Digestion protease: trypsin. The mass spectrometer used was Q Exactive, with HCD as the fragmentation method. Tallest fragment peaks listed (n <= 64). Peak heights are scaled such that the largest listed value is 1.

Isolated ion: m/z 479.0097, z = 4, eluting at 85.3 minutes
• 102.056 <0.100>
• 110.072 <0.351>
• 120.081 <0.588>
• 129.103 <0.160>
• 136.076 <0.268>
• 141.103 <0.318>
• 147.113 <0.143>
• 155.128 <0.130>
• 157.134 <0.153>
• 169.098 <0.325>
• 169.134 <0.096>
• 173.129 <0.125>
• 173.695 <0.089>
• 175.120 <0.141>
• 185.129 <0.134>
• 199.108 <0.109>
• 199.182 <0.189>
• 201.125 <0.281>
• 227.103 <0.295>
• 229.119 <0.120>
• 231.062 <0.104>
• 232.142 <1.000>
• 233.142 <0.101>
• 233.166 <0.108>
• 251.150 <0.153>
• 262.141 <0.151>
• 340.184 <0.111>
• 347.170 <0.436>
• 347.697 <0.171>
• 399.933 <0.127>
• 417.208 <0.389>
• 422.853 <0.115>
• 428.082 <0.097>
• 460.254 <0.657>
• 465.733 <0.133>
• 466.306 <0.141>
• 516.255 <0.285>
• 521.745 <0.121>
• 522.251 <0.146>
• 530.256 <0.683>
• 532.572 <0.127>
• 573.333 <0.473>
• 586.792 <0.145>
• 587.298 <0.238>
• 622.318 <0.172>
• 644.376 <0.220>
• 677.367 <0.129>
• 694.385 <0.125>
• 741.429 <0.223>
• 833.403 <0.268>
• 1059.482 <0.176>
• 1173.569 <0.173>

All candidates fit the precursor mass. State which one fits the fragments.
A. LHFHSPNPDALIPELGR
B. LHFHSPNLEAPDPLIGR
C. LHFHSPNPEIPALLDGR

C, which is LHFHSPNPEIPALLDGR.

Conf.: confident
Fragment ions:
ion	m/z
y1+	175.120
y2+	232.142
y3+	347.170
y4+	460.254
y5+	573.333
y6+	644.376
y7+	741.429
b2+	251.150
b5+	622.318
b7+	833.403
b7++	417.208
b8++	465.733
b9++	530.256
b10++	586.792
b2-H2O+	233.142
b9-NH3++	521.745
internal PA-CO	141.103
internal AL-CO	157.134
internal PA	169.098
internal AL	185.129
internal PE-CO	199.108
internal LD-CO	201.125
internal PE	227.103
internal LD	229.119
Imm-E	102.056
Imm-H	110.072
Imm-F	120.081
b9-NH3++ 13C	522.251